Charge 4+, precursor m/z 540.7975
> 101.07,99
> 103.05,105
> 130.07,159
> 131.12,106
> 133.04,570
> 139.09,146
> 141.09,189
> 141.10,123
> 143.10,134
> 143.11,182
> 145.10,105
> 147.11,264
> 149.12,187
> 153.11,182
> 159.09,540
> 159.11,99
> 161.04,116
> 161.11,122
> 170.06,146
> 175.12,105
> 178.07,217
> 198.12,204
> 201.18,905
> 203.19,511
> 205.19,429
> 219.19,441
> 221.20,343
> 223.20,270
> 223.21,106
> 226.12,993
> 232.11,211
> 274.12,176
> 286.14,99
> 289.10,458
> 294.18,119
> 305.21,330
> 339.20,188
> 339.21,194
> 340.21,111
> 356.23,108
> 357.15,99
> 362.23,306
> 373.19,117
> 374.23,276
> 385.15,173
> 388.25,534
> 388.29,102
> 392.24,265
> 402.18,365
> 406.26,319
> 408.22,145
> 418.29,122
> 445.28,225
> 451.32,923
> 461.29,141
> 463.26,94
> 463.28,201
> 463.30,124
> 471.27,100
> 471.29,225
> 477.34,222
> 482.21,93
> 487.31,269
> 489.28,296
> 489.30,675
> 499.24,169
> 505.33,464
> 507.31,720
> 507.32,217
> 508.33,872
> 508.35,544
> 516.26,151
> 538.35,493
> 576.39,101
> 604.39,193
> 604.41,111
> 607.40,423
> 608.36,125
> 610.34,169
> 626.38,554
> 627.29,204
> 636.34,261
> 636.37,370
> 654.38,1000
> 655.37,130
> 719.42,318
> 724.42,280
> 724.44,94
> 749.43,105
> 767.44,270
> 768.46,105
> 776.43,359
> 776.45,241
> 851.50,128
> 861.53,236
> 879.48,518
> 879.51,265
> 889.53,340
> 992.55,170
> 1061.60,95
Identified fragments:
ion	m/z
y(1)	451.32
y(2)	508.33
y(3)	607.40
y(4)	767.44
b(1)	406.26
b(2)	507.31
b(3)	654.38
b(5)	879.48
y(4)-H2O	749.43
b(2)-H2O	489.30
b(3)-H2O	636.37
a(3)	626.38
int. FPQ	373.19
int. QLC[Carbamidomethyl]	402.18
int. PQLC[Carbamidomethyl]Q	627.29
immonium Q	101.07
immonium C(cam)	133.04
Peptide: [iTRAQ8plex]-TTFPQLC[Carbamidomethyl]QLC[Carbamidomethyl]VGK[iTRAQ8plex] [near certain]
Formula: C81[13C]14H158N24[15N]2O26S2
Precursor mass error: -3.9 ppm
Matched intensity: 30%
Bonds covered: 8 of 12
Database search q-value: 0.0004
Source protein: Serotransferrin (TF, A0ABI7XZV6)
Location: 184-196
Organism: Felis catus
Measured neutral mass: 2159.161 Da
Stretches of unproven order: P4-Q5, L6-L9

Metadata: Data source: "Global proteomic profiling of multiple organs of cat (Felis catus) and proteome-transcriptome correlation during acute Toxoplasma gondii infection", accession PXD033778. Sampled organism(s): Felis catus. Sample details: time: 7 days post-infection. Protease for the digest: trypsin. Run on TripleTOF 5600.